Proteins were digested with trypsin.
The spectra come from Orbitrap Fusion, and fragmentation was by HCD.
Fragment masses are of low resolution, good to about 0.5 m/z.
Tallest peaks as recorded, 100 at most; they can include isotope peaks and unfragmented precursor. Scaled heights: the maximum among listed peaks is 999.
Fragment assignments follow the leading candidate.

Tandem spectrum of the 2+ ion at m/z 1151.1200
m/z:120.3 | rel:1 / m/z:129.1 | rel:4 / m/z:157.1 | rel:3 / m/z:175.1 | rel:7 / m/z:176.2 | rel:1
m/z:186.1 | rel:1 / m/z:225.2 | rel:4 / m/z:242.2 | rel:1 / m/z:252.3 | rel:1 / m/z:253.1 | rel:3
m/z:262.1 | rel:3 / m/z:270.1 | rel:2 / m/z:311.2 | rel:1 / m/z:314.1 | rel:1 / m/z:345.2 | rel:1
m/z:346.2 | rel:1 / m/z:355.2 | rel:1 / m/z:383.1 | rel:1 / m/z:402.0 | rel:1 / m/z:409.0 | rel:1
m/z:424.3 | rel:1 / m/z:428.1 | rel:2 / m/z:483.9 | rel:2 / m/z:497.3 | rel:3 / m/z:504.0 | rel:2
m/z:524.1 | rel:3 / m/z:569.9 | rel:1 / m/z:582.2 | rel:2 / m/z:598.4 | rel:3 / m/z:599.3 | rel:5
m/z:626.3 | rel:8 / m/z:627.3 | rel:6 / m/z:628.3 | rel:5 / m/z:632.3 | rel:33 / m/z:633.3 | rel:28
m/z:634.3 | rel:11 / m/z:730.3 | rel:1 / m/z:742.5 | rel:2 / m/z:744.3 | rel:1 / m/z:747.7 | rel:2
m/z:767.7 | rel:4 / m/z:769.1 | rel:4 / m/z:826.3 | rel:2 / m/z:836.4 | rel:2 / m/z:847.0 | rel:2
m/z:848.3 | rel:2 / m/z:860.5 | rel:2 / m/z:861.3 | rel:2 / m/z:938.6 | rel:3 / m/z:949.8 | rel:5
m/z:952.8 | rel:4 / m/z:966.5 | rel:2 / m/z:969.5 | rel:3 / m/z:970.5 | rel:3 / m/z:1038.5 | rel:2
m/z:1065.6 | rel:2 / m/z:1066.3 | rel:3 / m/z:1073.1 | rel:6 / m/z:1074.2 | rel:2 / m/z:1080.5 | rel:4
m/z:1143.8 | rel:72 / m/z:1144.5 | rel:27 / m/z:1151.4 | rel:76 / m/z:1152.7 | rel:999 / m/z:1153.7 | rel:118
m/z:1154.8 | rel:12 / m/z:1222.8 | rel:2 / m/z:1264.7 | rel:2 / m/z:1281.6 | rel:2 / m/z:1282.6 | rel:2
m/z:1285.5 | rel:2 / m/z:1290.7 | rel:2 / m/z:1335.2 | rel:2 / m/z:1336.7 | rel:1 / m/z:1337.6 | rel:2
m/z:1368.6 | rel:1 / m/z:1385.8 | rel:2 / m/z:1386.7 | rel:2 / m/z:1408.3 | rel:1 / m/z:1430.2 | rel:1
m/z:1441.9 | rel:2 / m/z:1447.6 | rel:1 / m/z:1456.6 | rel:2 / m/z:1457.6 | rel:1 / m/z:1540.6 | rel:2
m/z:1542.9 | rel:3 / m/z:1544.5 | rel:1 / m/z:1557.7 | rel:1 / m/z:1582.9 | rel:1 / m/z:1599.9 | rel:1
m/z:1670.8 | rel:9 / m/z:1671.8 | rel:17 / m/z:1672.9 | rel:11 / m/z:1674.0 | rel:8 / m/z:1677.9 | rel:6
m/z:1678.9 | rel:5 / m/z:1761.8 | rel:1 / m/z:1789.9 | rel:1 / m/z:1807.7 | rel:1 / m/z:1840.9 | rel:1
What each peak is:
- 175.1: y1 +R
- 632.3: y6
- 860.5: y8 +LD
- 1080.5: y10 +YG
- 1073.1: y21++
- 497.3: b4
- 626.3: b5 +E
- 157.1: y1-H2O
- 253.1: b2-NH3
- 129.1: a1
- 598.4: a5
- 938.6: a9
Proposed sequence: RIINEPTAAALAYGLDKGTGNR
Probability correct: 99%
Also possible: none in contention
PTMs: none; Elemental formula: C99H165N31O32; Theoretical neutral mass: 2300.2237 Da; Precursor mass error: +0.8 ppm; Backbone bonds with an ion: 7 of 21; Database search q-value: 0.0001; Precursor neutral mass: 2300.225 Da